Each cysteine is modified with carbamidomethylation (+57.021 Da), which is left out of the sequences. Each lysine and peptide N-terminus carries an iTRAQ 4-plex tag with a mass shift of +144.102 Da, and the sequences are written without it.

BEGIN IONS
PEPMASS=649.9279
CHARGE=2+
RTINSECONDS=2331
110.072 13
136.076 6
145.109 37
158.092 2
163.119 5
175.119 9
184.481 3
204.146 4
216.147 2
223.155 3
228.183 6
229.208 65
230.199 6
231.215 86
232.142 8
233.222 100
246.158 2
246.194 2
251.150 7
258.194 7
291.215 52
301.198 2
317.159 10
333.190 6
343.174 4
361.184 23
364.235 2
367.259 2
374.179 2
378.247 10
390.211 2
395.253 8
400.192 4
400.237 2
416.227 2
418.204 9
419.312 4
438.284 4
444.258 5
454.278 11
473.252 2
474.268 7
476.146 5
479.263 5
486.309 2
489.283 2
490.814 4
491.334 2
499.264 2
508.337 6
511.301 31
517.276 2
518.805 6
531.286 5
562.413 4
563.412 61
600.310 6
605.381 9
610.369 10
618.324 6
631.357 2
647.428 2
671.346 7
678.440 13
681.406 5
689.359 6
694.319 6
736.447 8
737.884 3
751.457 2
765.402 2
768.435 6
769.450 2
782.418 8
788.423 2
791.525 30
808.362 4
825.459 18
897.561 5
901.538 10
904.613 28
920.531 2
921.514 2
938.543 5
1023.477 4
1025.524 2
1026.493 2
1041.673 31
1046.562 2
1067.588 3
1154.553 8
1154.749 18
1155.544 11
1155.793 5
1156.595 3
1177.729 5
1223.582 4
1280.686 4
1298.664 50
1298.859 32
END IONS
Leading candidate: LHLLDKK
Confidence in the match: confident
Modified residues: only the fixed ones
Elemental formula: C52[13C]9H107N14[15N]3O13
Calculated mass: 1297.8447 Da
Intensity explained: 32%
Backbone bonds with an ion: 6 of 6
Neutral mass: 1297.841 Da
Annotation: y2 = 563.41 | y1 = 291.22 | tag ion = 145.11 | precursor = 1298.86 | y6 = 1041.67 | y4 = 791.53 | y5 = 904.61 | immonium H = 110.07 | y3 = 678.44 | b5 = 736.45 | b2 = 395.25 | b1 = 258.19 | a1 = 230.20 | b3 = 508.34 | internal HLLD = 479.26 | internal HLL = 364.24 | a2 = 367.26
Probable second peptide in the scan: SEIGSAVGYK/2 at m/z 649.86, with b2 = 361.18 | y2 = 454.28 | b3 = 474.27 | y3 = 511.30 | y4 = 610.37 | b5 = 618.32 | y5 = 681.41 | b6 = 689.36 | y6 = 768.44 | y7 = 825.46 | y8 = 938.54 | y9 = 1067.59

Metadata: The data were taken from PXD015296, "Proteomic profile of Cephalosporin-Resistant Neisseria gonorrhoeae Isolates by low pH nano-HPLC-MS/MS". Species sampled: Neisseria gonorrhoeae. The sample: material: cells; medium: GC agar; time: 20 h growth; extract: whole-cell lysate, tryptic peptides; itraq channels: reference strain ATCC 49226 (114) and three cephalosporin-resistant clinical isolates (115, 116, 117). Cleavage enzyme: trypsin. Which instrument? Q Exactive.